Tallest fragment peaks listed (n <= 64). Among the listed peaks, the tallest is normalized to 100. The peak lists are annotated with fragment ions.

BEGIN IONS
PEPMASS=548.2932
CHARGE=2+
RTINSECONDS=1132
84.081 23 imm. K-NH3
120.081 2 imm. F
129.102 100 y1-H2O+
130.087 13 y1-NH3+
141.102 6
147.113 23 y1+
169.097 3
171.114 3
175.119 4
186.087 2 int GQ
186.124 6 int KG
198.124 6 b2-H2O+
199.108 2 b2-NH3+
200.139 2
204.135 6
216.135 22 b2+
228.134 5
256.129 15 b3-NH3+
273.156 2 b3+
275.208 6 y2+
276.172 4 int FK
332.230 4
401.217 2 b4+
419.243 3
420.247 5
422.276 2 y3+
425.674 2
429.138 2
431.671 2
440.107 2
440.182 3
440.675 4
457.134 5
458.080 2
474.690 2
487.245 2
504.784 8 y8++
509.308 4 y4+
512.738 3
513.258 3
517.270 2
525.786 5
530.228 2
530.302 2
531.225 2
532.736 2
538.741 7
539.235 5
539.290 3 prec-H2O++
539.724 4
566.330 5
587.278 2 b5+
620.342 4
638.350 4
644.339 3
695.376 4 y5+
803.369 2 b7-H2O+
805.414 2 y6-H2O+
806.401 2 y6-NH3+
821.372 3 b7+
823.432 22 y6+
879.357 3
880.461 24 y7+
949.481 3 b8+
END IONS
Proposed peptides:
  SKGQE[Carbamidomethyl]SFKK (0.85)
  anything else (0.15)
Mods: carbamidomethylation on E5
Error: -0.2 ppm
Cleavages seen: 8 of 8
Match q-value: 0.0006
From protein: Nucleophosmin (NPM1, P06748)
Location: 222-230
Organism: Homo sapiens
Neutral mass: 1094.572 Da
Order not fixed by the main ion series: none

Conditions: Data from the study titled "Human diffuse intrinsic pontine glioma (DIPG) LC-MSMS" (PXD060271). Sample from Homo sapiens. Proteins were digested with trypsin. Instrument and fragmentation method: Q Exactive HF, HCD.